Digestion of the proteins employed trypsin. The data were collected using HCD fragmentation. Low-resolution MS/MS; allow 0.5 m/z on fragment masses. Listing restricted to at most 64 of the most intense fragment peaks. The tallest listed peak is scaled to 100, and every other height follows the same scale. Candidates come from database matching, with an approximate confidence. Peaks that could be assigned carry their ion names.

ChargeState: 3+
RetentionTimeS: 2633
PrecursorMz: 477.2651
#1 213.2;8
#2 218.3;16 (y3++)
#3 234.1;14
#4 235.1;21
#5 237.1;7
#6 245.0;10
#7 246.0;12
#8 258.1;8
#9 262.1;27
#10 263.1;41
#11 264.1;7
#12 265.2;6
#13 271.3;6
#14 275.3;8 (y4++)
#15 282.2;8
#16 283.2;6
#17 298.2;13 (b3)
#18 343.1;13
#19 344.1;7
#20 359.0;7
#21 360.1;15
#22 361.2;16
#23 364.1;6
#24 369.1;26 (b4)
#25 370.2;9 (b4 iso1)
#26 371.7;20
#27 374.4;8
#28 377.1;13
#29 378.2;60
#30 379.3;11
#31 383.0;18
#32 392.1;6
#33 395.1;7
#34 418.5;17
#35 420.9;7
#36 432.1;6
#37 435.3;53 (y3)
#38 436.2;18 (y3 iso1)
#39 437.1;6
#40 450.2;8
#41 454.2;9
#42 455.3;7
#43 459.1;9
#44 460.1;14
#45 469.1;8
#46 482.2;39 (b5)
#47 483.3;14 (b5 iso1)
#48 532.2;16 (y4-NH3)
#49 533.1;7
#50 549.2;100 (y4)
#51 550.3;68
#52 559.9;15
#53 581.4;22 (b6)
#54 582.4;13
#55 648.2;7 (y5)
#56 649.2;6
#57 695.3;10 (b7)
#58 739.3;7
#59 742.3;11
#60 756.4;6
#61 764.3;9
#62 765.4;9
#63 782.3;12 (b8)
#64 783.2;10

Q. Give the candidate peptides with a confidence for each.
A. SPIALVNSVNPYR - 99%

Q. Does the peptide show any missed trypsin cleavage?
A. No missed cleavages.